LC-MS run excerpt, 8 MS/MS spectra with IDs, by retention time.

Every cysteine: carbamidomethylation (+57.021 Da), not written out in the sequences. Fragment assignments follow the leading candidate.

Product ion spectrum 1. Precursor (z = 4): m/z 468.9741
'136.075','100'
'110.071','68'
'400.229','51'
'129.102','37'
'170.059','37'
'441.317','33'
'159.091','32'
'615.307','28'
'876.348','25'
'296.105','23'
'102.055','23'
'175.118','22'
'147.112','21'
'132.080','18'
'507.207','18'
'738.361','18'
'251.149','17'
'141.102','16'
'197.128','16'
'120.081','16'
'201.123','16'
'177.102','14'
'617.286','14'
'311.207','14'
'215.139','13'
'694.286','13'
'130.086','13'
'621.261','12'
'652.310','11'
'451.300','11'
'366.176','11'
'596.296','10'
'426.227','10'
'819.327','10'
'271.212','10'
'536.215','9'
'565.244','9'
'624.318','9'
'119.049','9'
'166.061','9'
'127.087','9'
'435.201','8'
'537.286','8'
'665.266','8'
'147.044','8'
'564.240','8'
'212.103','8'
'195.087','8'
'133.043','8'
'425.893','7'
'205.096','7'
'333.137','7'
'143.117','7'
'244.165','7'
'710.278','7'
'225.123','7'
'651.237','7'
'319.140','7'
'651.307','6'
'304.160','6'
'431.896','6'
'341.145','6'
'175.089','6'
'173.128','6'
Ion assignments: 102.055 -> imm(E); 110.071 -> imm(H); 159.091 -> imm(W); 175.118 -> y(1)+; 341.145 -> int(EPN); 400.229 -> y(3)+; 426.227 -> y(7)++; 537.286 -> y(4)+; 596.296 -> y(10)++; 624.318 -> y(5)+; 738.361 -> y(6)+
Proposed sequence: WATHGEPNELNSHPQR, good, 90%
Molecular formula: C80H117N27O26; Order taken from the database: W1-E6, P7-E9, P14-Q15

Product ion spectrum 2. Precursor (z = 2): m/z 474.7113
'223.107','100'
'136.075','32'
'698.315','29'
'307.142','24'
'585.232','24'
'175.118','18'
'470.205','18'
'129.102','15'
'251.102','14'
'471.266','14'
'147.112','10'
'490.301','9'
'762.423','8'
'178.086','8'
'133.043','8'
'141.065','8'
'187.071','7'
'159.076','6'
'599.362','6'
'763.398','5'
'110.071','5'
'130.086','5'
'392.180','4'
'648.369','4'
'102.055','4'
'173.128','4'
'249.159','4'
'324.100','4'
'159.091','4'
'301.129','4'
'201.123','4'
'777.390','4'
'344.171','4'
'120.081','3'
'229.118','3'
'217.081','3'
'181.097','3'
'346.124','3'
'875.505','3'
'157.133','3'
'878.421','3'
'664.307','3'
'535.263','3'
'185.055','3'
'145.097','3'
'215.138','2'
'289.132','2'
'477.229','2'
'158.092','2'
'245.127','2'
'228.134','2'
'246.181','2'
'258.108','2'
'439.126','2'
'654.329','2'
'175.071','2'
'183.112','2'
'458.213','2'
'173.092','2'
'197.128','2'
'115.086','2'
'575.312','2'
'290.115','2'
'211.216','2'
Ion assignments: 129.102 -> y(1)-H2O+; 130.086 -> y(1)-NH3+; 133.043 -> imm(C(cam)); 136.075 -> imm(Y); 147.112 -> y(1)+; 201.123 -> int(ID-CO); 223.107 -> a(2)+; 229.118 -> int(ID); 251.102 -> b(2)+; 289.132 -> y(2)-H2O+; 290.115 -> y(2)-NH3+; 307.142 -> y(2)+; 324.100 -> int(YC); 392.180 -> int(YID); 439.126 -> int(DYC); 470.205 -> y(3)+; 585.232 -> y(4)+; 698.315 -> y(5)+
Proposed sequence: SYIDYCK, firm, 99%
Molecular formula: C42H61N9O14S; Order taken from the database: S1-Y2
Apparently also in the isolation window: ADDGTPFVK/2 at m/z 475.24, with 187.071 -> b(2)+; 246.181 -> y(2)+; 490.301 -> y(4)+; 648.369 -> y(6)+; 763.398 -> y(7)+; 878.421 -> y(8)+

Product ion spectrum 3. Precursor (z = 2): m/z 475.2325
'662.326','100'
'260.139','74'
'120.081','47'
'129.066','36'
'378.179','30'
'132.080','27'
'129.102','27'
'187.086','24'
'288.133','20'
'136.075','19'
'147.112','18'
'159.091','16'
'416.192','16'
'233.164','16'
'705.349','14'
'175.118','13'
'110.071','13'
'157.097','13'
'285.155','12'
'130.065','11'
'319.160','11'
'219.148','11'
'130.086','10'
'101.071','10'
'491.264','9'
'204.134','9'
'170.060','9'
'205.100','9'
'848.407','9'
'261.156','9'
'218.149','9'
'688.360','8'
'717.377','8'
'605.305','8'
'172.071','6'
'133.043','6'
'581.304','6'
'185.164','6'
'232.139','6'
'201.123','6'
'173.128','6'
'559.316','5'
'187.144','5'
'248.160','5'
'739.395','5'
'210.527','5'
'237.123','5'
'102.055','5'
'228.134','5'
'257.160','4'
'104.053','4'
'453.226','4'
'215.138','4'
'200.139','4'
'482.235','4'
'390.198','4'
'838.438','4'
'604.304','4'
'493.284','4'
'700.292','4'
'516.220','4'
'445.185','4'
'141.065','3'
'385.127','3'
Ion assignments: 129.102 -> y(1)-H2O+; 130.086 -> y(1)-NH3+; 133.043 -> imm(C(cam)); 147.112 -> y(1)+; 159.091 -> imm(W); 200.139 -> y(2)-H2O+; 201.123 -> y(2)-NH3+; 218.149 -> y(2)+; 260.139 -> a(2)+; 285.155 -> int(GNI); 288.133 -> b(2)+; 378.179 -> y(3)+; 416.192 -> y(7)-NH3++; 445.185 -> int(GNIC); 491.264 -> y(4)+; 605.305 -> y(5)+; 662.326 -> y(6)+; 848.407 -> y(7)+
Proposed sequence: TWGNICAK, firm, 99%
Molecular formula: C41H64N12O12S; Order taken from the database: none

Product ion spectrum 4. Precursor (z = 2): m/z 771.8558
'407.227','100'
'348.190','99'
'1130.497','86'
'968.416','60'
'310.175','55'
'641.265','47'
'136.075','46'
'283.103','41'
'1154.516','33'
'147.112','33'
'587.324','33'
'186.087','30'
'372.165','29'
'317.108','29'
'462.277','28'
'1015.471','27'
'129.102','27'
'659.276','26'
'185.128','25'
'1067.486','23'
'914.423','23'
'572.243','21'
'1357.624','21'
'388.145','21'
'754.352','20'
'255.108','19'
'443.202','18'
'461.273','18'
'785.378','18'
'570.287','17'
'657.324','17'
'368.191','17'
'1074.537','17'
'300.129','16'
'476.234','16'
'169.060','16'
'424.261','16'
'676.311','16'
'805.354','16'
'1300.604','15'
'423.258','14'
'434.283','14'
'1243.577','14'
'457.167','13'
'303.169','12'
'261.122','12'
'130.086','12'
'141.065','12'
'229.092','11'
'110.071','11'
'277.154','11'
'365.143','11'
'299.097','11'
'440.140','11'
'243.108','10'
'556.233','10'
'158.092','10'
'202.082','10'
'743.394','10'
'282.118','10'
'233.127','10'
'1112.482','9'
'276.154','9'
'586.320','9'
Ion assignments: 129.102 -> y(1)-H2O+; 130.086 -> y(1)-NH3+; 136.075 -> imm(Y); 147.112 -> y(1)+; 158.092 -> a(2)+; 169.060 -> b(2)-NH3+; 186.087 -> b(2)+; 229.092 -> int(NGG); 233.127 -> int(YP-CO); 243.108 -> b(3)+; 261.122 -> int(YP); 282.118 -> b(4)-H2O+; 283.103 -> b(4)-NH3+; 300.129 -> b(4)+; 310.175 -> y(2)+; 407.227 -> y(3)+; 570.287 -> y(4)+; 657.324 -> y(5)+; 785.378 -> y(6)+; 914.423 -> y(7)+; 1015.471 -> y(8)+; 1112.482 -> y(9)-H2O+; 1130.497 -> y(9)+; 1243.577 -> y(10)+; 1300.604 -> y(11)+; 1357.624 -> y(12)+
Proposed sequence: ANGGIDTEQSYPYK, firm, 99%
Molecular formula: C67H99N17O25; Order taken from the database: A1-N2
Apparently also in the isolation window: DSNASVYEAEAEEK/2 at m/z 771.33, with 276.154 -> y(2)+; 317.108 -> b(3)+; 388.145 -> b(4)+; 476.234 -> y(4)+; 676.311 -> y(6)+; 805.354 -> y(7)+; 968.416 -> y(8)+; 1067.486 -> y(9)+; 1154.516 -> y(10)+

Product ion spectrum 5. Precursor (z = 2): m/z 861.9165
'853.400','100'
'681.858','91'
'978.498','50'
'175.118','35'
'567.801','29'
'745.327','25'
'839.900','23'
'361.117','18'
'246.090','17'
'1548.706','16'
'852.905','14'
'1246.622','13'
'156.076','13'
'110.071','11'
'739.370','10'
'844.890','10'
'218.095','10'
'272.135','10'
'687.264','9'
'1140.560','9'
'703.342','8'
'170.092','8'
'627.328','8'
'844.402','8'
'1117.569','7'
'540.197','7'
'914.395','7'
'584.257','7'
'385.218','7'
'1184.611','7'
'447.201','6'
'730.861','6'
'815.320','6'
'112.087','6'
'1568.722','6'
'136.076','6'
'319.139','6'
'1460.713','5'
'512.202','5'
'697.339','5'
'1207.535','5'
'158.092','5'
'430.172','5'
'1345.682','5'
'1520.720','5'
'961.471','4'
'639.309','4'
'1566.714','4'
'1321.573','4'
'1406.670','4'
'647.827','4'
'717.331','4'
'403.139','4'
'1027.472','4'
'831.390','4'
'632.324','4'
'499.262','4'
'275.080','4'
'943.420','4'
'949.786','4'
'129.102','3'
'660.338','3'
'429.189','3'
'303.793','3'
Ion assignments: 112.087 -> imm(R-NH3); 136.076 -> imm(Y); 158.092 -> y(1)-NH3+; 175.118 -> y(1)+; 218.095 -> a(2)+; 246.090 -> b(2)+; 272.135 -> y(2)-NH3+; 361.117 -> b(3)+; 385.218 -> y(3)-NH3+; 499.262 -> y(4)-NH3+; 567.801 -> y(9)++; 632.324 -> y(10)++; 681.858 -> y(11)++; 717.331 -> a(6)+; 730.861 -> y(12)-NH3++; 739.370 -> y(12)++; 745.327 -> b(6)+; 852.905 -> prec-H2O++; 853.400 -> prec-NH3++; 943.420 -> b(8)+; 961.471 -> y(8)-NH3+; 978.498 -> y(8)+; 1117.569 -> y(9)-NH3+; 1207.535 -> b(10)+; 1246.622 -> y(10)-NH3+; 1321.573 -> b(11)+; 1345.682 -> y(11)-NH3+; 1460.713 -> y(12)-NH3+; 1520.720 -> a(13)+; 1548.706 -> b(13)+
Proposed sequence: NMDVERPTYTNLNR, firm, 99%
Molecular formula: C71H115N23O25S; Order taken from the database: N1-M2, P7-T8, Y9-T10, L12-N13

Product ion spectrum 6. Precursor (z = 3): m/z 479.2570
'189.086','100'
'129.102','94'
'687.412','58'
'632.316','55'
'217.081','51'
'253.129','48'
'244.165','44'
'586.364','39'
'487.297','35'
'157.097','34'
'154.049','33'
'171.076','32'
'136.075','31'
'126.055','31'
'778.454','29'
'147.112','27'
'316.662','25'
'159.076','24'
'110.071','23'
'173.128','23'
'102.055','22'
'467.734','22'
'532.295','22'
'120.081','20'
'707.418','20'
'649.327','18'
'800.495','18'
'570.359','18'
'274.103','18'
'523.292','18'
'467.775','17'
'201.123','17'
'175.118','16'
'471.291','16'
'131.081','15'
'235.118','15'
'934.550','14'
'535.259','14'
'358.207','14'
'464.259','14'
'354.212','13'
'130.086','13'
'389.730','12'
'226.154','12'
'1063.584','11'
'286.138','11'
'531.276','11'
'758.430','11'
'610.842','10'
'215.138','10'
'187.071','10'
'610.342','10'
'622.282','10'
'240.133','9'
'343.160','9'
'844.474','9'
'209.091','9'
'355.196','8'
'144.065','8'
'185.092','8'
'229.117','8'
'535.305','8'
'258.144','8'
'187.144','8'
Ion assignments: 102.055 -> imm(E); 110.071 -> imm(H); 129.102 -> y(1)-H2O+; 130.086 -> y(1)-NH3+; 147.112 -> y(1)+; 189.086 -> a(2)+; 217.081 -> b(2)+; 226.154 -> y(2)-H2O+; 244.165 -> y(2)+; 274.103 -> b(3)+; 286.138 -> int(EGV); 343.160 -> int(GVEG); 354.212 -> y(6)++; 358.207 -> y(3)+; 389.730 -> y(7)++; 464.259 -> int(HVLN); 467.775 -> y(9)++; 471.291 -> y(4)+; 523.292 -> y(10)-H2O++; 532.295 -> y(10)++; 570.359 -> y(5)+; 610.342 -> y(12)++; 610.842 -> y(12)++ 13C; 707.418 -> y(6)+; 778.454 -> y(7)+; 934.550 -> y(9)+; 1063.584 -> y(10)+
Proposed sequence: SEGVEGVAHVLNPK, firm, 99%
Molecular formula: C62H102N18O21; Order taken from the database: S1-E2, G6-V7
Apparently also in the isolation window: SALTVAQLR/2 at m/z 479.79, with 159.076 -> b(2)+; 175.118 -> y(1)+; 487.297 -> y(4)+; 586.364 -> y(5)+; 687.412 -> y(6)+; 800.495 -> y(7)+

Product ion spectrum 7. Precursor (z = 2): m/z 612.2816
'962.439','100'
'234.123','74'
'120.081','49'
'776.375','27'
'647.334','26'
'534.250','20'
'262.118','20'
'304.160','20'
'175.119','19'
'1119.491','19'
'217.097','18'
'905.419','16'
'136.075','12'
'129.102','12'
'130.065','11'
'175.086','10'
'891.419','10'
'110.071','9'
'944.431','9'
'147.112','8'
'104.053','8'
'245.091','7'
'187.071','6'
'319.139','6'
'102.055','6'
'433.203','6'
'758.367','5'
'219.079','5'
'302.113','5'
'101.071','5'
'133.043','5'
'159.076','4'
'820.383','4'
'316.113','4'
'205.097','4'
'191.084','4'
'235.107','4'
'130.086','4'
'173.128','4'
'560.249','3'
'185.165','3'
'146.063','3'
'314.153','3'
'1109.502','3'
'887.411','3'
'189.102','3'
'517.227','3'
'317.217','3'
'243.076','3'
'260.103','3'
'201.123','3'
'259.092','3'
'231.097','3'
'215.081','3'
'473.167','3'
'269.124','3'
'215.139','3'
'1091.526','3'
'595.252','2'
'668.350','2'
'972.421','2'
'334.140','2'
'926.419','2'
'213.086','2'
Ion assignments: 102.055 -> imm(E); 120.081 -> imm(F); 159.076 -> int(GE-CO); 175.119 -> y(1)+; 187.071 -> int(GE); 205.097 -> int(FG); 213.086 -> int(TE-H2O); 215.139 -> int(LT); 231.097 -> int(TE); 234.123 -> a(2)+; 245.091 -> b(2)-NH3+; 259.092 -> int(EE); 262.118 -> b(2)+; 302.113 -> b(3)-NH3+; 304.160 -> y(2)+; 316.113 -> int(GEE); 319.139 -> b(3)+; 334.140 -> int(FGE); 433.203 -> y(3)+; 517.227 -> y(4)-NH3+; 534.250 -> y(4)+; 647.334 -> y(5)+; 758.367 -> y(6)-H2O+; 776.375 -> y(6)+; 887.411 -> y(7)-H2O+; 905.419 -> y(7)+; 944.431 -> y(8)-H2O+; 962.439 -> y(8)+; 1109.502 -> y(9)+
Proposed sequence: NFGEELTEER, firm, 99%
Molecular formula: C51H78N14O21; Order taken from the database: none

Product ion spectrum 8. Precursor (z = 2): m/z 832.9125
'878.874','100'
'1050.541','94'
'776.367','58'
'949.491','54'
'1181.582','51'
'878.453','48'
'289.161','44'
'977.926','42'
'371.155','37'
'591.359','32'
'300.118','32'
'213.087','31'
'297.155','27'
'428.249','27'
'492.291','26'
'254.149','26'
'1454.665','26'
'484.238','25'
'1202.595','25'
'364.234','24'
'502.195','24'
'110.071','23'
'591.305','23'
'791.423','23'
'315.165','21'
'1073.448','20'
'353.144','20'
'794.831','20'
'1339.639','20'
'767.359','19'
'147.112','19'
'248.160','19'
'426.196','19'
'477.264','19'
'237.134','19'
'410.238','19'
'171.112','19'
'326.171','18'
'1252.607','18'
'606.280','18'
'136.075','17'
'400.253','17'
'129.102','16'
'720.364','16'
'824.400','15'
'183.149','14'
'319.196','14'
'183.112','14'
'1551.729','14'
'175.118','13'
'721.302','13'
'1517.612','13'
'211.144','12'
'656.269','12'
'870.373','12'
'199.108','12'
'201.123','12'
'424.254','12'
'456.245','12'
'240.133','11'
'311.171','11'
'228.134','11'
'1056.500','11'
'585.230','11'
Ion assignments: 129.102 -> y(1)-H2O+; 147.112 -> y(1)+; 183.149 -> a(2)+; 211.144 -> b(2)+; 248.160 -> y(2)+; 297.155 -> int(SIN-H2O); 300.118 -> int(PDS); 315.165 -> int(SIN); 319.196 -> y(3)+; 326.171 -> b(3)+; 371.155 -> int(PDSA); 456.245 -> a(5)+; 477.264 -> y(5)+; 484.238 -> b(5)+; 502.195 -> int(PDSAM); 591.305 -> y(6)+; 767.359 -> y(16)-H2O++; 776.367 -> y(16)++; 791.423 -> y(8)+; 824.400 -> prec-NH3++; 878.453 -> y(9)+; 949.491 -> y(10)+; 1050.541 -> y(11)+; 1056.500 -> b(11)-H2O+; 1181.582 -> y(12)+; 1252.607 -> y(13)+; 1339.639 -> y(14)+; 1454.665 -> y(15)+; 1551.729 -> y(16)+
Proposed sequence: IPDSAMTASSINSAATK, firm, 99%
Molecular formula: C68H117N19O27S; Order taken from the database: S10-I11, S13-A14

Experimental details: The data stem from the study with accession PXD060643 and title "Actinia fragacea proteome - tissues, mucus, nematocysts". Material from Actinia fragacea was analysed. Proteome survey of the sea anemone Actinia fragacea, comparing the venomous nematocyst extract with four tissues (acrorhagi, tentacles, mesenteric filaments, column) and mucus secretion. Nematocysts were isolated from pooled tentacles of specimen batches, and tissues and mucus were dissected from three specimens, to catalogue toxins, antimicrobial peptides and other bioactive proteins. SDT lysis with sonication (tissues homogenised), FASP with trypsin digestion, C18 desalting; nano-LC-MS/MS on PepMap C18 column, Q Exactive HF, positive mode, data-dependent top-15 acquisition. Sample details: material: nematocysts; extract: SDT buffer protein extract, trypsin digest. The protein sample was treated with trypsin for digestion. Instrument = Q Exactive HF.